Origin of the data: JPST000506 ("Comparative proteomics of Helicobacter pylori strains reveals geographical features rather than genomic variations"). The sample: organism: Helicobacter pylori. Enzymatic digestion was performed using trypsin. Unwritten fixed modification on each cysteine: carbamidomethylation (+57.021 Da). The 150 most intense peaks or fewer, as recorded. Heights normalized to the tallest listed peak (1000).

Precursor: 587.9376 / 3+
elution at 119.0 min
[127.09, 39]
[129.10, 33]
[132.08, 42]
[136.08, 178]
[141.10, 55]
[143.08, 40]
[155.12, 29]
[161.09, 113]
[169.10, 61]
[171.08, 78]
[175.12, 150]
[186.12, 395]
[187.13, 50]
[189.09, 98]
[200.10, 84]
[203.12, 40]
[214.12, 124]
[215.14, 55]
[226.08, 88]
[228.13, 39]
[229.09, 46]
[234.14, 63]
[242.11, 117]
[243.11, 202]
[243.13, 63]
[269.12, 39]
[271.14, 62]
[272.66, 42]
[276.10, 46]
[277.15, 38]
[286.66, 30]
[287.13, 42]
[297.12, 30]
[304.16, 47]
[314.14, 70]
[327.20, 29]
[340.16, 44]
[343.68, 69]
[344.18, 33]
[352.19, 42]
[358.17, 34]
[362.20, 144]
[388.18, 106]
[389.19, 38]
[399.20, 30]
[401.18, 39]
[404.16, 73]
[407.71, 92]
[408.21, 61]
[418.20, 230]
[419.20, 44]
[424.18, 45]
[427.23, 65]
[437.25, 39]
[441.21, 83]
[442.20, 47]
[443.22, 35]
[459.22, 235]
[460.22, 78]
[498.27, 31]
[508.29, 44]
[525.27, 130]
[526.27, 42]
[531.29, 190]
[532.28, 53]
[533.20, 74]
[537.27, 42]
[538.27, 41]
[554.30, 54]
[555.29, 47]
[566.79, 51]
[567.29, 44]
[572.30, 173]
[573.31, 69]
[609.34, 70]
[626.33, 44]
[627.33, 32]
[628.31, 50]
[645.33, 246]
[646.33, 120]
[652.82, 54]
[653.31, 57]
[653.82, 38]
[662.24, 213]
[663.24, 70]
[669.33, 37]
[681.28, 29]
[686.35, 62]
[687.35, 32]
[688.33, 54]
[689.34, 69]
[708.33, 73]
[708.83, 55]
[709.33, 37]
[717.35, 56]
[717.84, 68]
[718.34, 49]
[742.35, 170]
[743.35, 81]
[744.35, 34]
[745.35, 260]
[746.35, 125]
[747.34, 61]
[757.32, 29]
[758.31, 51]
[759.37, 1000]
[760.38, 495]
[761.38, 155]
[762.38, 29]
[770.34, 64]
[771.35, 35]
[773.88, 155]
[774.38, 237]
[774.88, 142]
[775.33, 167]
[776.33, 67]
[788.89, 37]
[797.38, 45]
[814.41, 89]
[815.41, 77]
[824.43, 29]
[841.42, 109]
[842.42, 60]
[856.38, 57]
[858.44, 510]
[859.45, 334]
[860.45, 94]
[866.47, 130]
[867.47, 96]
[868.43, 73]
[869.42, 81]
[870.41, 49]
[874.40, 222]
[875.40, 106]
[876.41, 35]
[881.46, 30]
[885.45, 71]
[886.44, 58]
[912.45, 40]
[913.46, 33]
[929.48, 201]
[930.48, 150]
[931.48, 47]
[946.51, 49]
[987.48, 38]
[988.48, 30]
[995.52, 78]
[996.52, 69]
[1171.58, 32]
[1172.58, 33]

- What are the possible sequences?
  {"M[Oxidation]QQEEIIEGYYGASK": "99%"}

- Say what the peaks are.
  129.10 y_1-H2O | 136.08 immonium Y | 234.14 y_2 | 276.10 b_2 | 340.16 b_3-CH4SO | 362.20 y_4 | 404.16 b_3 | 525.27 y_5 | 526.27 y_5 isotope | 533.20 b_4 | 662.24 b_5 | 663.24 b_5 isotope | 688.33 y_6 | 745.35 y_7 | 746.35 y_7 isotope | 757.32 b_6-H2O | 775.33 b_6 | 776.33 b_6 isotope | 856.38 y_8-H2O | 874.40 y_8 | 875.40 y_8 isotope | 876.41 y_8 2nd isotope | 987.48 y_9 | 988.48 y_9 isotope
Further peaks fit a co-eluting peptide: NVIEGDHEGSLTAYVR (3+, m/z 587.29): 175.12 y_1 | 214.12 b_2 | 327.20 b_3 | 437.25 y_3 | 508.29 y_4 | 609.34 y_5 | 866.47 y_8 | 995.52 y_9